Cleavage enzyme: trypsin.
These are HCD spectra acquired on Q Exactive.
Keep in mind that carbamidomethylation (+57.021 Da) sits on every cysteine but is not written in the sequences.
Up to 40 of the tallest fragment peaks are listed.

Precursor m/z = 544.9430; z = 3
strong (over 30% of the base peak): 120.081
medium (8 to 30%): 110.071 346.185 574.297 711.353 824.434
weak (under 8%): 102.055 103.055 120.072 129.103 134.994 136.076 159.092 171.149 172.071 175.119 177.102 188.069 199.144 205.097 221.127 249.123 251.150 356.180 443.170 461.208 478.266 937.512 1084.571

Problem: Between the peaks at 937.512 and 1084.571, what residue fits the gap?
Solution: Taking the difference yields 147.059, in agreement with phenylalanine (F), residue mass 147.068.

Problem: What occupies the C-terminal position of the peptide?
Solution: That is arginine (R).

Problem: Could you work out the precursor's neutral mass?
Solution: Mass (neutral) 1631.807 Da, computed as (m/z − 1.00728) × 3.

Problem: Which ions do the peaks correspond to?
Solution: imm E at 102.055; imm H at 110.071; imm F at 120.081; GN internal at 172.071; y1 at 175.119; a2 at 177.102; b2 at 205.097; TF-CO internal at 221.127; TF internal at 249.123; IH internal at 251.150; y3 at 346.185; y6²⁺ at 356.180; y4 at 461.208; y5 at 574.297; y6 at 711.353; y7 at 824.434; y8 at 937.512; y9 at 1084.571

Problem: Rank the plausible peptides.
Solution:
1. FGNETFIIHLDNGR (prob. 99%)

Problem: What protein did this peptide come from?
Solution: Extracellular serine/threonine protein kinase FAM20C (FAM20C, Q8IXL6), residues 468 to 481.

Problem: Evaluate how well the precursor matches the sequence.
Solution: m/z calculated: 544.9425. Resulting error: +1.0 ppm.